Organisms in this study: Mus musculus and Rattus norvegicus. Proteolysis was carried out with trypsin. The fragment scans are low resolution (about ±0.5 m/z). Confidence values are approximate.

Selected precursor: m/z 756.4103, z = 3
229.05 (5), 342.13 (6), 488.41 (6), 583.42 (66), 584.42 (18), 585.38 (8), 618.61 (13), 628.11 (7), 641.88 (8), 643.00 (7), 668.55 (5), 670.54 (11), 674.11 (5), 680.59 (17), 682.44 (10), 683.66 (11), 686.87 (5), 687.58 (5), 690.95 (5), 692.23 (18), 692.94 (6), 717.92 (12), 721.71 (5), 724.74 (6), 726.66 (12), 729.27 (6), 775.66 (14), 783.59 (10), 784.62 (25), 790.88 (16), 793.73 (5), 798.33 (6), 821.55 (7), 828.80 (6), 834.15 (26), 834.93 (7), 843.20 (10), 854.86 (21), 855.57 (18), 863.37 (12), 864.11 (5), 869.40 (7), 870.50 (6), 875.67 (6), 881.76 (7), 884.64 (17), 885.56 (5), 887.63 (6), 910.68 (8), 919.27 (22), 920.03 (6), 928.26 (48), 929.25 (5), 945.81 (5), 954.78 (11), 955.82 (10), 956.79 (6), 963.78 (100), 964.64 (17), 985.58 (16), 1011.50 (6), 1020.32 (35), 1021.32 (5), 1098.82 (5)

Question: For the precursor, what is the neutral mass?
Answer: 2266.209 Da, where the mass equals 3 times (m/z − 1.00728).

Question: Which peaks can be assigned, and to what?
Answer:
583.42 y(5)
682.44 y(6) +V
783.59 y(7) +T
884.64 y(8) +T
985.58 y(9) +T
1098.82 y(10) +L
618.61 y(11)^2 +H
686.87 y(12)^2 +H
863.37 y(15)^2 +QQP
928.26 y(16)^2 +E
963.78 y(17)^2 +A
1020.32 y(18)^2 +L
680.59 y(18)^3
229.05 b(2) +DL
670.54 b(6)
798.33 b(7) +Q
641.88 b(11)^2
692.23 b(12)^2 +T
793.73 b(14)^2 +TT
843.20 b(15)^2 +V
726.66 y(13)-18^2
919.27 y(16)-18^2
954.78 y(17)-18^2
683.66 b(12)-18^2
784.62 b(14)-18^2
834.15 b(15)-18^2
584.42 y(5) isotope
885.56 y(8) isotope

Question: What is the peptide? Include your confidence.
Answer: DLLAEQQPHHLTTTVPLTPR
P(correct): 99%
Other contenders: -

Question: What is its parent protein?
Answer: Endonuclease/exonuclease/phosphatase family domain-containing protein 1 (Eepd1, Q3TGW2, Mus musculus), residues 117 to 136.

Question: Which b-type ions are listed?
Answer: b2, b6, b7, b11, b12, b14 and b15.

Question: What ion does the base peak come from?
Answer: m/z 963.78 represents y(17)^2, namely the last 17 residues (AEQQPHHLTTTVPLTPR), charge 2+.

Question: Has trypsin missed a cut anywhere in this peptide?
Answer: Zero.